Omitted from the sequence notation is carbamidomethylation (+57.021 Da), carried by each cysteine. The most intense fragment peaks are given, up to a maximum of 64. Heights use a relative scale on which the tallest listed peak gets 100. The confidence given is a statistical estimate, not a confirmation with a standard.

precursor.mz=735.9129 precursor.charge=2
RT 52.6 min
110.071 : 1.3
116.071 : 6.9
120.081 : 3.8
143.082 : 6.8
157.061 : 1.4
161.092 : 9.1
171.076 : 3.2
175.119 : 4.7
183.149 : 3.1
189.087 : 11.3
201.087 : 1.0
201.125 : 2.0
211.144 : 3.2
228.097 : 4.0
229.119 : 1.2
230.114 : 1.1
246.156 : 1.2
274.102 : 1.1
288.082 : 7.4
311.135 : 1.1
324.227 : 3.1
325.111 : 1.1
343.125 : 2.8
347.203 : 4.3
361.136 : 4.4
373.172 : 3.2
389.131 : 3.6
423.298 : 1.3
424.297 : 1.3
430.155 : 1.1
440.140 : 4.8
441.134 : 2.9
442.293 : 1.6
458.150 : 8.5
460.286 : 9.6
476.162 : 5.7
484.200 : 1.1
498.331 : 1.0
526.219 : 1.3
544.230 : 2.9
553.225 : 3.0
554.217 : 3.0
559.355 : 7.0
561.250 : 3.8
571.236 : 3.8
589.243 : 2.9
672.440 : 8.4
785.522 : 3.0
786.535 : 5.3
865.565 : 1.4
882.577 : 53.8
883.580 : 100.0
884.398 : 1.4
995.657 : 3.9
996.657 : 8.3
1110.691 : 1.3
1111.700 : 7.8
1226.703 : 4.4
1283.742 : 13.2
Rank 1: STGDDLPILVLTAR
Confidence: 0.99
PTMs: none
Monoisotopic mass: 1469.8090 Da
Precursor mass error: +1.6 ppm
Bond coverage: 11 of 13
Protein: Two-component system response regulator (RAM_42795, A0A9R0P656)
Residues: 68-81
Taxon: Amycolatopsis mediterranei
Precursor neutral mass: 1469.811 Da
Peak labels:
m/z 161.092: a2
m/z 171.076: b2-H2O
m/z 175.119: y1
m/z 183.149: int. LP-CO
m/z 189.087: b2
m/z 211.144: int. LP
m/z 228.097: b3-H2O
m/z 229.119: int. DL
m/z 246.156: y2
m/z 274.102: int. TGD
m/z 288.082: int. GDD
m/z 324.227: int. LPI
m/z 343.125: b4-H2O
m/z 347.203: y3
m/z 361.136: b4
m/z 389.131: int. TGDD
m/z 423.298: int. PILV
m/z 458.150: b5-H2O
m/z 460.286: y4
m/z 476.162: b5
m/z 498.331: y9++
m/z 559.355: y5
m/z 561.250: a6
m/z 571.236: b6-H2O
m/z 589.243: b6
m/z 672.440: y6
m/z 785.522: y7
m/z 882.577: y8
m/z 995.657: y9
m/z 1110.691: y10

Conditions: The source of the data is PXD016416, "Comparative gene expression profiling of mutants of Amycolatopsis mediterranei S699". Organism(s): Amycolatopsis mediterranei S699. Recorded for this sample: material: cells. Protease used: trypsin. These spectra were measured on Q Exactive.